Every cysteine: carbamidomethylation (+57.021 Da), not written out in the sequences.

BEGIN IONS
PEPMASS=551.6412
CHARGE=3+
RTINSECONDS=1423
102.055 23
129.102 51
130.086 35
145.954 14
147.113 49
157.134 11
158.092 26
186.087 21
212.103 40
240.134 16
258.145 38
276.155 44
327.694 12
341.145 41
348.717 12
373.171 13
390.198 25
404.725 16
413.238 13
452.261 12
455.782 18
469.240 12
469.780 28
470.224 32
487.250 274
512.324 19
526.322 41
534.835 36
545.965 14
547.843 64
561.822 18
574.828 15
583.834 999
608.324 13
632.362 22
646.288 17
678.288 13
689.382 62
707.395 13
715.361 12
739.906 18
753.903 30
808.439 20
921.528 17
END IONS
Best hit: SRRPQVTLLDPNEK - firm, 99%
Formula: C70H121N23O23
Precursor error: +0.7 ppm
Intensity explained: 86%
Backbone bonds with an ion: 7 of 13
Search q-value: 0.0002
Protein match: NADH-cytochrome b5 reductase 1 (CYB5R1, Q9UHQ9)
Position in protein: 33-46
Organism: Homo sapiens
Residues the ladder does not order: S1-T7
Fragment annotation: {"102.055": "imm(E)", "129.102": "y(1)-H2O", "130.086": "y(1)-NH3", "147.113": "y(1)", "212.103": "internal PN", "258.145": "y(2)-H2O", "276.155": "y(2)", "341.145": "internal PNE", "373.171": "y(3)-NH3", "390.198": "y(3)", "404.725": "b(7)-NH3²⁺", "413.238": "b(7)²⁺", "469.240": "y(4)-H2O", "469.780": "b(8)²⁺", "470.224": "y(4)-NH3", "487.250": "y(4)", "526.322": "b(9)²⁺", "545.965": "precursor-NH3³⁺", "574.828": "b(10)-H2O²⁺", "583.834": "b(10)²⁺", "608.324": "b(5)-NH3", "632.362": "b(11)²⁺", "689.382": "b(12)²⁺", "707.395": "b(6)-NH3", "715.361": "y(6)", "753.903": "b(13)²⁺", "808.439": "b(7)-NH3", "921.528": "b(8)-NH3"}

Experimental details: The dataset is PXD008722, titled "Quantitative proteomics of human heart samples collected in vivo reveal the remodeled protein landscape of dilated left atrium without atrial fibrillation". Organism(s): Homo sapiens. Protein cleavage by trypsin. Measured on Q Exactive (HCD).